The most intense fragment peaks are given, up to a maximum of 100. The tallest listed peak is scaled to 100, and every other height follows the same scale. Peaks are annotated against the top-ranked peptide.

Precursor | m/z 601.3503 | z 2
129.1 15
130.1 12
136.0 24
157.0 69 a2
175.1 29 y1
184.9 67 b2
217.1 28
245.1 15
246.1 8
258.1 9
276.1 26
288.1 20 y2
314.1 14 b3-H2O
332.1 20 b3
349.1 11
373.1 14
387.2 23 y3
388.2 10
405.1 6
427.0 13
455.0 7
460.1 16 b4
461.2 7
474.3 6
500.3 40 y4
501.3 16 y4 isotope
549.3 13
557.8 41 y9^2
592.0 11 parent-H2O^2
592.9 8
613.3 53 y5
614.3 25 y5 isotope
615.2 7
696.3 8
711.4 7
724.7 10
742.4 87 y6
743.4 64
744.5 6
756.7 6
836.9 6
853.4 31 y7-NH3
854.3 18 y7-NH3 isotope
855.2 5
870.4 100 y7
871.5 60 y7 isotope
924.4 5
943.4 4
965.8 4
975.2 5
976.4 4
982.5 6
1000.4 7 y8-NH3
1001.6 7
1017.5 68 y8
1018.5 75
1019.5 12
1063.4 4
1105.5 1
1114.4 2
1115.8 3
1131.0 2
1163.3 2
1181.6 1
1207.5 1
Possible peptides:
* SPFQEILVLR (secure)
Modified residues: none
Chemical formula: C56H92N14O15
Mass error: -0.5 ppm
Explained intensity: 63%
Cleavages seen: 9 of 9
Source protein: Spermidine synthase (srm.L, Q6NRP7)
Position in protein: 35-44
Taxon: Xenopus laevis

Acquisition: Origin (species): Xenopus laevis. The digesting enzyme was trypsin. Precursors were fragmented using HCD; instrument: Orbitrap Fusion. Expect fragment mass errors of up to 0.5 m/z.